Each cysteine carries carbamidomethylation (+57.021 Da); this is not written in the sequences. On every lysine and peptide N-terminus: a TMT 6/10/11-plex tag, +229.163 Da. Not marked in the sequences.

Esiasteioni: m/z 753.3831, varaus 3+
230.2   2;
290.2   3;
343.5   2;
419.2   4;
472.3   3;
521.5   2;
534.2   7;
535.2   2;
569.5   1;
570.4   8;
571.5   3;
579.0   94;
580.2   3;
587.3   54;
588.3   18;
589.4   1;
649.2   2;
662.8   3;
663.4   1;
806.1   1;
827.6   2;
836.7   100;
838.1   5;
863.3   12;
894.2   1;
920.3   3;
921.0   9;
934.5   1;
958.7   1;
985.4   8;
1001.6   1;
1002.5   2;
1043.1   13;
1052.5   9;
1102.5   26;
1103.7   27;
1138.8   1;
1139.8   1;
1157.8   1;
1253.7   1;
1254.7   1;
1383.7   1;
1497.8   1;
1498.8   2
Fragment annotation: y2 +DR at 290.2, y3 +E at 419.2, y4 +D at 534.2, y9 at 1102.5, y12²⁺ +PKD at 836.7, b2 +IE at 472.3, b3 +D at 587.3, b5²⁺ +PK at 521.5, b6²⁺ +D at 579.0, b7 +P at 1253.7, b8²⁺ +A at 662.8, b11²⁺ +WVD at 863.3, b12²⁺ +D at 920.3, b13²⁺ +E at 985.4, y4 M+1 at 535.2, b3 M+1 at 588.3
Sequence: IEDPKDPAWVDDEDR [high, 99%]
Molecular formula: C93[13C]8H154N22[15N]2O34; Matched intensity: 76%; Backbone bonds with an ion: 9 of 14; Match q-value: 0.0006; Protein match: Ubiquitinconjugating enzyme subfamily protein (PAPYR_6789, A0ABQ8UK41); Position in protein: 419-433; Species: Paratrimastix pyriformis; Observed mass: 2257.127 Da

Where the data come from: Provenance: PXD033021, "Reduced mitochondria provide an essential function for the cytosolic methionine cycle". Taxonomy: Paratrimastix pyriformis. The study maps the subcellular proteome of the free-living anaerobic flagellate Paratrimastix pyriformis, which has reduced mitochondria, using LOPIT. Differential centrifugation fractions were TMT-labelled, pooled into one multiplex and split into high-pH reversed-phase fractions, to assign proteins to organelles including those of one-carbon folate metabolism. The sample: material: cells; tmt channels: differential centrifugation subcellular fractions (LOPIT). Protein digestion was performed with trypsin. The instrument was Orbitrap Fusion, and the fragmentation method was CID. Fragments were measured at unit resolution, so match them within 0.5 m/z.